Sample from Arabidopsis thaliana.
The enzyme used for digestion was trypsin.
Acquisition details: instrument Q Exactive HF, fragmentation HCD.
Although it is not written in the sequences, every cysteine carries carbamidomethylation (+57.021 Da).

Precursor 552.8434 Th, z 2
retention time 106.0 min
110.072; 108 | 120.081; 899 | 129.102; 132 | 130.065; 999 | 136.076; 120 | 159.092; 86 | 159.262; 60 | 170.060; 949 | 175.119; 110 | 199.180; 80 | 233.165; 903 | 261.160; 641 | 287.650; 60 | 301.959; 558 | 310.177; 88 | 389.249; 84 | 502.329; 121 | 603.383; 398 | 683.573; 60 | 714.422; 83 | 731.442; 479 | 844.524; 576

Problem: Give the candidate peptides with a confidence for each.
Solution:
  FLLQTLLTR (prob. 99%)

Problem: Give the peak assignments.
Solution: 120.081 -> F immonium; 175.119 -> y1; 233.165 -> a2; 261.160 -> b2; 389.249 -> y3; 502.329 -> y4; 603.383 -> y5; 714.422 -> y6-NH3; 731.442 -> y6; 844.524 -> y7

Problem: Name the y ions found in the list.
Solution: y1, y3, y4, y5, y6 and y7.

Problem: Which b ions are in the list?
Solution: b2.

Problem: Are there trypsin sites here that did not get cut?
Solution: No, none.

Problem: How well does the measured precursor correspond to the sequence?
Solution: Theoretical m/z 552.8424; mass error +1.8 ppm.